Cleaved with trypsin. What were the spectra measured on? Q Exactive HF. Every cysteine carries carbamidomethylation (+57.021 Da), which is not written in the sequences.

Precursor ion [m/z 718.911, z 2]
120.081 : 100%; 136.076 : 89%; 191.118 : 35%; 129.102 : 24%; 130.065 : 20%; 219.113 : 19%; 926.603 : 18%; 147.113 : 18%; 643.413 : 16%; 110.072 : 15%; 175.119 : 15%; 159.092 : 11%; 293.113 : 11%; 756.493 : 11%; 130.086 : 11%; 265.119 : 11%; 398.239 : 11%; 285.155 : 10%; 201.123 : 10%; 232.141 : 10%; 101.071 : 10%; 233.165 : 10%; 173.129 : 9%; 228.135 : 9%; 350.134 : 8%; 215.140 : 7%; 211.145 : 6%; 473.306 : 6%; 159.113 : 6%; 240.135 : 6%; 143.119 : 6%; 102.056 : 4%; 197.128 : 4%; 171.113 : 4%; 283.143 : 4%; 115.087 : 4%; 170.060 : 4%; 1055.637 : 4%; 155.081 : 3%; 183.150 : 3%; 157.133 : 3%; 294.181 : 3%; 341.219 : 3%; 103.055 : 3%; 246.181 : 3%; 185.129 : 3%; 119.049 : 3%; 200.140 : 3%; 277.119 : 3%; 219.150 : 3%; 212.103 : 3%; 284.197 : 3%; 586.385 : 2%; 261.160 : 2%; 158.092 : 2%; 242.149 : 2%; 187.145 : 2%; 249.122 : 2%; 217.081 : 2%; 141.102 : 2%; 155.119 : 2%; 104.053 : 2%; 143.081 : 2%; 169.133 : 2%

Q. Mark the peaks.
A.
147.113	y1
246.181	y2
473.306	y4
586.385	y5
643.413	y6
756.493	y7
926.603	y9
1055.637	y10
219.113	b2
129.102	y1-18
130.086	y1-17
191.118	a2
143.119	internal-GL-28
171.113	internal-GL
200.140	internal-LN-28
228.135	internal-LN
265.119	internal-YE-28
284.197	internal-GLI
285.155	internal-GLN
293.113	internal-YE
341.219	internal-LNL
350.134	internal-YEG
398.239	internal-IGLN
102.056	imm E
120.081	imm F
136.076	imm Y

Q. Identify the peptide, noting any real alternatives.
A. AFYEGLIGLNLVK
Confidence in the match: 99%

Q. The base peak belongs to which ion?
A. m/z 120.081 is due to imm F, that is, the immonium ion of phenylalanine.

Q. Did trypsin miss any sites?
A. No missed cleavages.